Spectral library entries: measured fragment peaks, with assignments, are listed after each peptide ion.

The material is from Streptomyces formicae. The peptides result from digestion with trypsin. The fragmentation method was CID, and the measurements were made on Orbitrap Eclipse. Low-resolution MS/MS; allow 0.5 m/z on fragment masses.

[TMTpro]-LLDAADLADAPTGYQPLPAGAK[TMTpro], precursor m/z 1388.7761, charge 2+
418.3/30 b1,451.4/62 y1,522.4/24 y2,531.4/48 b2,579.4/118 y3,
646.4/184 b3,717.4/70 b4,746.3/28,746.7/30,747.4/730 y5,
748.4/123 y5 iso1,788.4/100 b5,903.5/399 b6,904.6/57 b6 iso1,956.6/26,
957.7/721 y7,958.6/129 y7 iso1,1016.6/275 b7,1017.6/59 b7 iso1,1067.7/66 y8-H2O,
1068.6/176 y8-NH3,1069.6/38,1085.6/130 y8,1086.6/37 y8 iso1,1087.6/294 b8,
1088.6/68 b8 iso1,1184.6/30 b9-H2O,1201.8/24,1202.6/999 b9,1203.6/295 b9 iso1,
1248.6/69 y9,1255.7/32 b10-H2O,1273.7/985 b10,1274.5/343 b10 iso1,1275.1/37,
1305.7/138 y10,1306.7/42 y10 iso1,1370.6/27 b11,1406.8/31 y11,1471.8/98 b12,
1472.7/24 b12 iso1,1485.8/31 y12-H2O,1486.8/30,1502.7/33,1503.8/873 y12,
1504.8/329 y12 iso1,1528.7/41 b13,1573.7/25,1574.8/709 y13,1575.8/288 y13 iso1,
1663.9/36 a14,1689.9/202 y14,1690.9/92 y14 iso1,1691.9/286 b14,1692.8/98 b14 iso1,
1760.9/199 y15,1761.9/79 y15 iso1,1801.9/31 b15-H2O,1819.9/571 b15,1820.8/237 b15 iso1,
1874.0/212 y16,1875.0/67 y16 iso1,1989.0/59 y17,1990.0/29 y17 iso1
Assignment confidence: 99%

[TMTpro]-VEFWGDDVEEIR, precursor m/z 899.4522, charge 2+
288.1/166 y2,404.3/318 b1,417.3/93 y3,533.3/290 b2,546.1/89 y4,
645.4/999 y5,646.3/119 y5 iso1,654.4/75,680.4/373 b3,681.4/88 b3 iso1,
760.4/598 y6,761.3/69 y6 iso1,770.7/129,821.6/82,822.6/94,
825.9/222,838.4/97 a4,838.9/197,846.5/116,847.0/675,
858.5/170 y7-NH3,864.0/78,864.4/315,864.7/71,866.5/160 b4,
873.3/69,890.4/265 precursor-H2O(2+),932.5/325 y8,956.3/147,969.4/125,
1004.9/80,1005.5/100,1005.9/122,1006.5/113,1038.5/504 b6,
1055.4/90,1062.8/96,1118.5/371 y9,1152.7/237,1153.5/805 b7,
1153.9/118,1154.3/103,1154.6/68,1155.1/68,1252.6/161 b8,
1265.6/588 y10,1266.5/70 y10 iso1,1323.8/97,1376.6/177 y11-H2O,1381.7/308 b9,
1394.7/715 y11,1395.7/142 y11 iso1,1493.7/70 b10-NH3,1510.7/435 b10,1568.7/209,
1623.7/319 b11,1636.8/241,1637.8/530,1638.8/237,1639.8/223,
1640.8/868,1641.8/469,1642.8/623,1643.8/501
Assignment confidence: 99%

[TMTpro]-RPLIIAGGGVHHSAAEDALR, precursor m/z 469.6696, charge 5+
175.1/112 y1,201.1/52,288.2/172 y2,328.6/60,337.7/98 y6(2+),
348.1/53,349.1/123,359.2/302 y3,360.3/41 y3 iso1,392.7/57,
396.6/49,400.8/78,406.2/328,407.1/66,411.7/271,
414.2/441,418.5/416,418.9/201,436.2/370,436.6/399,
449.2/125,452.3/83,457.3/89 y4-NH3,459.3/80,460.7/121,
461.6/475,462.6/185,474.3/308 y4,475.2/98 y4 iso1,493.1/79,
497.5/897,505.3/59,505.6/67,515.4/91,527.9/48,
528.3/59,533.9/90,534.3/143 b13(3+),542.5/60,548.5/54,
551.6/175,552.0/169,552.4/54,553.8/54 y10(2+),557.9/999 b14(3+),
570.3/94 b9(2+),570.9/83,571.9/49,581.3/442,581.7/646 b15(3+),
585.3/64 y5-H2O,603.4/219 y5 or y11(2+),604.3/70,624.6/429 b16(3+),638.4/40,
656.3/53 y6-H2O,657.1/43,662.6/80,663.0/114 b17(3+),663.4/43,
674.2/111 y6,675.2/43 y6 iso1,688.7/75,689.2/67
Assignment confidence: 99%

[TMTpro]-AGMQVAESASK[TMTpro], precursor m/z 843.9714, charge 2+
376.2/154 b1,433.3/80,451.3/156 y1,536.3/67 a3,538.4/290 y2,
564.3/171 b3,609.4/183 y3,691.7/34,692.4/357 b4,693.2/38 b4 iso1,
696.4/404 y4,762.8/45,763.4/55 a5,791.4/528 b5,792.3/46 b5 iso1,
802.1/132,803.1/38,805.3/30,805.7/34,807.7/38,
808.9/35,817.8/37,822.9/33,823.3/79,825.4/305 y5,
826.1/214,829.0/43,835.0/239 precursor-H2O(2+),835.5/117,859.3/29,
861.5/37,862.5/225 b6,896.5/539 y6,897.5/60 y6 iso1,963.5/29 a7,
991.5/450 b7,992.4/34 b7 iso1,995.6/219 y7,1060.5/36 b8-H2O,1078.5/189 b8,
1106.6/54 y8-NH3,1123.6/221 y8,1131.6/143 b9-H2O,1149.5/230 b9,1236.6/198 b10,
1254.6/116 y9,1311.7/351 y10,1312.6/76 y10 iso1,1382.7/100,1454.7/50,
1457.8/241,1458.6/33,1512.7/29,1513.7/83,1514.8/37,
1525.7/103,1526.7/385,1527.8/167,1528.8/185,1529.8/360,
1530.8/606,1531.8/999,1532.8/379,1533.7/35
Assignment confidence: 99%